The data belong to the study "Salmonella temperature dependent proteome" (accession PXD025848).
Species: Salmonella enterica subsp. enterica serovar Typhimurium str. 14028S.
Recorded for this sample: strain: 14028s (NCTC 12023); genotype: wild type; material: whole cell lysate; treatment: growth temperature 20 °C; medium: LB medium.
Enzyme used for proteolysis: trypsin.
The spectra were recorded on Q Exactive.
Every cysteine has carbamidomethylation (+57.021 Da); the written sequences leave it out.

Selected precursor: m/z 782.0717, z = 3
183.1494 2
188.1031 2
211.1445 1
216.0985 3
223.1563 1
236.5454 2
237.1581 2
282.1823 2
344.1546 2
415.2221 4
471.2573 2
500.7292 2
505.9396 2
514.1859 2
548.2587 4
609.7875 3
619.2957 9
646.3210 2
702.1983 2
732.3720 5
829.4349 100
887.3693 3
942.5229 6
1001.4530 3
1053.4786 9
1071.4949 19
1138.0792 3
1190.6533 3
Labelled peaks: {"548.2587": "y(5)", "619.2957": "y(6)", "732.3720": "y(7)", "829.4349": "y(8)", "415.2221": "y(8)²⁺", "942.5229": "y(9)", "216.0985": "b(2)", "344.1546": "b(4)", "887.3693": "b(9)", "1071.4949": "b(11)", "1053.4786": "b(11)-H2O", "188.1031": "a(2)", "183.1494": "internal-LP-CO", "211.1445": "internal-LP", "282.1823": "internal-PLA"}
ID: NTAGLDEDALAFALLPLAAACAR
Reliability: leaning, 80%
Other candidates: NATGLDEDALAFALLPLAAACAR, doubtful, 10%
The fragments do not clearly separate these candidates.
Precursor neutral mass: 2343.193 Da